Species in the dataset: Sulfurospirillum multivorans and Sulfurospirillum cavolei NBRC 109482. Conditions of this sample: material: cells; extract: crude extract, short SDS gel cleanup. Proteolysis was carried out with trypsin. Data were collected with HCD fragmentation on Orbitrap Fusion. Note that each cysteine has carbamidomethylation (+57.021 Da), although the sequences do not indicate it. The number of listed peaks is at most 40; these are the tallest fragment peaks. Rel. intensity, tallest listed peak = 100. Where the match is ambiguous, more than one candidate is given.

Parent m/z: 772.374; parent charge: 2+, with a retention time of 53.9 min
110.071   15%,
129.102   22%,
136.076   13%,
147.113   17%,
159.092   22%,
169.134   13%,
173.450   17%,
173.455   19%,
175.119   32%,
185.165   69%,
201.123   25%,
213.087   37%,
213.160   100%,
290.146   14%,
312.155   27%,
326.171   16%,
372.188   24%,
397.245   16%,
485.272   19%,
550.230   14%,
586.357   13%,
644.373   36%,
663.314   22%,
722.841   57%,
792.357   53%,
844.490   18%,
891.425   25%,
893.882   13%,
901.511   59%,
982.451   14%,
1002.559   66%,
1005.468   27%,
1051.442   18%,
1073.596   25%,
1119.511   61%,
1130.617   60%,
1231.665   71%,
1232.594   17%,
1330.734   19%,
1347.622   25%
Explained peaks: {"175.12": "y1 +R", "290.15": "y2 +D", "550.23": "y4 +ME", "663.31": "y5 +L", "792.36": "y6 +E", "891.43": "y7 +V", "1005.47": "y8 +N", "1119.51": "y9 +N", "1232.59": "y10 +I", "1347.62": "y11 +D", "722.84": "y12++ +P", "312.16": "b3 +VPD", "169.13": "a2", "326.17": "PDI internal"}
Putative peptide: VPDINNVELMEDR (prob. 99%)
Mods: none
Formula: C64H106N18O24S
Calculated monoisotopic mass: 1542.7348 Da
Intensity explained: 33%
Backbone bonds with an ion: 11 of 12
Source protein: Malate synthase G (glcB, A0AA86DYH8)
Residues: 618-630
Precursor neutral mass: 1542.733 Da